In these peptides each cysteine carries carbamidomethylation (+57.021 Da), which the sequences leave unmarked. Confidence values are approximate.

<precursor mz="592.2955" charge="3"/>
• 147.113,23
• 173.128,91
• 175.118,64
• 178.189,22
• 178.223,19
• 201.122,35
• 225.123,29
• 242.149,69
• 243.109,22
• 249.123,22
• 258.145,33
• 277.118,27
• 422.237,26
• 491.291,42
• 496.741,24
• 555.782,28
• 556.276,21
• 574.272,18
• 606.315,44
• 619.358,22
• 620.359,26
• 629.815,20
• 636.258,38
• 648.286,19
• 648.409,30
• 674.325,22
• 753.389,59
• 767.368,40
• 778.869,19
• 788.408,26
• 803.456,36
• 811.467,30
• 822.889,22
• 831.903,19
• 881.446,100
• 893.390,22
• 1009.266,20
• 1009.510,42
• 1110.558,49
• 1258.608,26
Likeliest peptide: LQEFFTQQFDTSKR, 0.99
Mods: none; Calculated monoisotopic mass: 1773.8686 Da; Share of listed intensity explained: 49%; Cleavages seen: 8 of 13; Protein: Bridge-like lipid transfer protein family member 1 (BLTP1, Q2LD37); Residues: 4576-4589
Assigned peaks: 175.118 y1, 225.123 b2-NH3, 242.149 b2, 249.123 int. FT, 277.118 int. EF, 491.291 y4, 496.741 y8-NH3^2+, 555.782 y9^2+, 606.315 y5, 753.389 y6, 767.368 y12^2+, 822.889 y13-NH3^2+, 881.446 y7, 1009.510 y8, 1110.558 y9

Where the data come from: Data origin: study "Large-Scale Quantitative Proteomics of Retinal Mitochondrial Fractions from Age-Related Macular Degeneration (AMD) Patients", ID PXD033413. This one is from Homo sapiens. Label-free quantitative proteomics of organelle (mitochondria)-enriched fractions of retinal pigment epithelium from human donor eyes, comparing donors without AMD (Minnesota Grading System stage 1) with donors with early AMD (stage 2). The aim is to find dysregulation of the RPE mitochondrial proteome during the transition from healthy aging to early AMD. Conditions of this sample: material: retinal pigment epithelium, organelle-enriched fraction; clinical group: early AMD (Minnesota Grading System stage 2). Proteolytic enzyme: trypsin. The measurements were made on Orbitrap Fusion Lumos.